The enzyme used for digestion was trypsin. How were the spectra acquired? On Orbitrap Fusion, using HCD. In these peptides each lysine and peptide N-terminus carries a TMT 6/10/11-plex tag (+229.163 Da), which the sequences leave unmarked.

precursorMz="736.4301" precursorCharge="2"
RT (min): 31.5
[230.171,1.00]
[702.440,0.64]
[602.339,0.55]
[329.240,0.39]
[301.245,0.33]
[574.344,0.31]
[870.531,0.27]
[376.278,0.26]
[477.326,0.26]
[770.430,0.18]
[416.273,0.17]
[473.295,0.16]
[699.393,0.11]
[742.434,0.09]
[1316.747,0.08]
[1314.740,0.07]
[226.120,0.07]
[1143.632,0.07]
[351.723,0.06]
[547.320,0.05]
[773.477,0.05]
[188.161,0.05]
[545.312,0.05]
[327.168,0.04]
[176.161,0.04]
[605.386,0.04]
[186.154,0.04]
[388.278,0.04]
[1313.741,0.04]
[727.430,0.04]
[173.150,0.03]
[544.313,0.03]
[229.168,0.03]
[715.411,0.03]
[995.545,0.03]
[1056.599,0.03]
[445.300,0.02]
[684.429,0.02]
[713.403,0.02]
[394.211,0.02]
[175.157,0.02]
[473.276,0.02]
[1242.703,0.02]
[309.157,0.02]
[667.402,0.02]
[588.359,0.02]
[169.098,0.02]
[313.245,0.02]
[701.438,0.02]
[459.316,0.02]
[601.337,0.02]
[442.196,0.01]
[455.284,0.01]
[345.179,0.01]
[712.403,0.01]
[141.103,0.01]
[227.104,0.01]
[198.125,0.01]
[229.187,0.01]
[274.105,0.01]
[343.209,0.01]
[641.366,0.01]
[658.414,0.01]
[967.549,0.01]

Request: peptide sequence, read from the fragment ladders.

Charge 2+ and m/z 736.4301 put the neutral mass of the precursor at 1470.846 Da.

y series from the C-terminal end, starting value H2O + H+ (19.018):
y1 376.278: +357.260 = K(+229.16)
y2 477.326: +101.048 = T
y3 605.386: +128.060 = Q
y4 702.440: +97.054 = P
y5 773.477: +71.037 = A
y6 870.531: +97.054 = P
y? 1056.599: +186.068 = a gap that could be W, or A + D, or E + G
y? 1143.632: +87.033 = S
Last y ion to whole peptide (MH+): 328.22 = V with the terminal +229.16

b ions, from the N-terminus, starting at a proton (1.007):
b1 329.240: +328.233 = V with the terminal +229.16
b2 416.273: +87.033 = S
b3 473.295: +57.022 = G
b4 602.339: +129.044 = E
b5 699.393: +97.054 = P
b6 770.430: +71.037 = A
b8 995.545: +225.115 = a gap that could be P + Q
Taking water and the last b ion from MH+ leaves 458.30 = a gap that could be K(+229.16) + T

Result: VSGEPAPQTK, 1470.845 Da (calculated).

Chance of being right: 0.99
Fragment ions:
- 141.103: PA-CO internal
- 169.098: PA internal
- 198.125: PQ-CO internal
- 226.120: PQ internal
- 227.104: EP internal
- 230.171: whole tag
- 274.105: SGE internal
- 301.245: a1
- 309.157: PQT-H2O internal
- 327.168: PQT internal
- 329.240: b1
- 376.278: y1
- 388.278: a2
- 394.211: PAPQ internal
- 416.273: b2
- 445.300: a3
- 455.284: b3-H2O
- 459.316: y2-H2O
- 473.295: b3
- 477.326: y2
- 574.344: a4
- 588.359: y3-NH3
- 602.339: b4
- 605.386: y3
- 684.429: y4-H2O
- 699.393: b5
- 702.440: y4
- 727.430: prec-H2O++
- 742.434: a6
- 770.430: b6
- 773.477: y5
- 870.531: y6
- 967.549: a8
- 995.545: b8
- 1056.599: y8
- 1143.632: y9